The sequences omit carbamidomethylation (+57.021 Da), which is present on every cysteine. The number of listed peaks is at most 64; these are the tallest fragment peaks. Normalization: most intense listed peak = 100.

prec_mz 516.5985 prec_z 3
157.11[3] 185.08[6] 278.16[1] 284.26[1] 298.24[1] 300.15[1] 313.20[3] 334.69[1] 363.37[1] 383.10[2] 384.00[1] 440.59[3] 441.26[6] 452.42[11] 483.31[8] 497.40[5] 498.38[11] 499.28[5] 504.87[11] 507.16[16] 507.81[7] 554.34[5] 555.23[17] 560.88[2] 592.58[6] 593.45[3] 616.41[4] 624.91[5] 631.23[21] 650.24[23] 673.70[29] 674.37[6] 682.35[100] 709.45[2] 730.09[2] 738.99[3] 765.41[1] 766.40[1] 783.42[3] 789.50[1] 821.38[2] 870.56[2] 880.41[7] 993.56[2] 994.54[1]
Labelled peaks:
ion	m/z
b_3	300.15
y_2	313.20
b_8 2+	440.59
y_3	441.26
y_8-H2O 2+	483.31
b_9 2+	497.40
b_10 2+	554.34
y_4	555.23
y_9 2+	560.88
y_10 2+	624.91
y_5-H2O	650.24
y_11 2+ or b_12 2+	682.35
y_12 2+	738.99
b_7	765.41
y_6	783.42
b_8	880.41
b_9	993.56
b_9 isotope	994.54
Peptide call: ALDQHISDLNQQR(+10.01)
How sure: firm
Close rivals: n/a
Mods: a heavy SILAC label on R13; Formula: C57[13C]6H104N18[15N]4O23; Monoisotopic mass: 1546.7727 Da; Precursor mass error: +0.6 ppm; Share of listed intensity explained: 55%; Bonds covered: 8 of 12; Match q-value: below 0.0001; From protein: YhaN AAA domain-containing protein (NWMN_1735, A0A0H3K8Z9)

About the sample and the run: Sample source (organism): Staphylococcus aureus subsp. aureus str. Newman. Recorded for this sample: strain: Newman; material: cells; medium: chemically defined medium without methionine; treatment: methionine addition after methionine deprivation; dose: 10 mM methionine. The digesting enzyme was trypsin. Low-resolution MS/MS; allow 0.5 m/z on fragment masses.